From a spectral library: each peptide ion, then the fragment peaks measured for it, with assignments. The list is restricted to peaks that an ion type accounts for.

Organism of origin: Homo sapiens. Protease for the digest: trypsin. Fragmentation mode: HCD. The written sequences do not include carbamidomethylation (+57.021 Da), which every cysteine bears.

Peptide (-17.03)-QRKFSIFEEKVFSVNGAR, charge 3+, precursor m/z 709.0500
120.081/12 (imm. F)
175.119/10 (y1)
268.140/7 (b2)
303.177/3 (y3)
417.220/7 (y4)
489.280/7 (y9(2+))
516.289/7 (y5)
553.801/6 (y10(2+))
574.792/8 (b9(2+))
603.322/37 (y6)
630.333/6 (b5)
638.838/31 (b10(2+))
679.367/19 (b11-H2O(2+))
688.373/39 (b11(2+))
703.042/8 (p-H2O(3+))
703.371/15 (p-NH3(3+))
715.427/4 (a6)
743.416/8 (b6)
750.388/100 (y7)
761.907/9 (b12(2+))
849.456/61 (y8)
890.490/8 (b7)
977.549/10 (y9)
1019.529/23 (b8)
1106.583/4 (y10)
1148.574/23 (b9)
1235.645/5 (y11)
1276.668/4 (b10)
Conf.: highly likely